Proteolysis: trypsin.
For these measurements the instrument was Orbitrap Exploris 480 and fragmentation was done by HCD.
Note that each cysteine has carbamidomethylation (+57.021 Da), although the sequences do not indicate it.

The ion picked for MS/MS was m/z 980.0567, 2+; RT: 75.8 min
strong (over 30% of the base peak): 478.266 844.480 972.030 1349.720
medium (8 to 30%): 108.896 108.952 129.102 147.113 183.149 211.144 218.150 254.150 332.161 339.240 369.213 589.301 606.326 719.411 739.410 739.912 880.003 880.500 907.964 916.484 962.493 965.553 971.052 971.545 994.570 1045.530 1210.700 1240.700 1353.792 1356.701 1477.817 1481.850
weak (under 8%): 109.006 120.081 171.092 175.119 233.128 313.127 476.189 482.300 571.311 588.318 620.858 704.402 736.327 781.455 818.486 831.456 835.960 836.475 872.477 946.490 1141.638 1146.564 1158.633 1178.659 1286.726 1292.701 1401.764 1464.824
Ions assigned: [(147.113, "y1"), (218.150, "y2"), (478.266, "y4"), (606.326, "y5"), (719.411, "y6"), (818.486, "y7"), (965.553, "y8"), (1178.659, "y11"), (1292.701, "y12"), (1349.720, "y13"), (1477.817, "y14"), (739.410, "y14^2+"), (844.480, "y16^2+"), (880.003, "y17^2+"), (369.213, "b4"), (482.300, "b5"), (781.455, "b8"), (994.570, "b11"), (1141.638, "b12"), (1240.700, "b13"), (620.858, "b13^2+"), (1353.792, "b14"), (1481.850, "b15"), (129.102, "y1-H2O"), (589.301, "y5-NH3"), (835.960, "y16-NH3^2+"), (254.150, "b3-H2O"), (1464.824, "b15-NH3"), (971.052, "p-H2O^2+"), (971.545, "p-NH3^2+"), (183.149, "internal-PI-CO"), (211.144, "internal-PI"), (332.161, "internal-PYA"), (339.240, "internal-PIK"), (120.081, "F immonium"), (739.912, "y14^2+ 13C"), (880.500, "y17^2+ 13C")]
Candidate sequences:
- LSAPIKGNGGVFVLQPYAK - almost certain
Mods: none
Elemental formula: C92H147N23O24
Error: -0.0 ppm
Bonds covered: 14 of 18
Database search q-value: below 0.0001
Stretches of unproven order: L1-S2, G9-V11, P16-Y17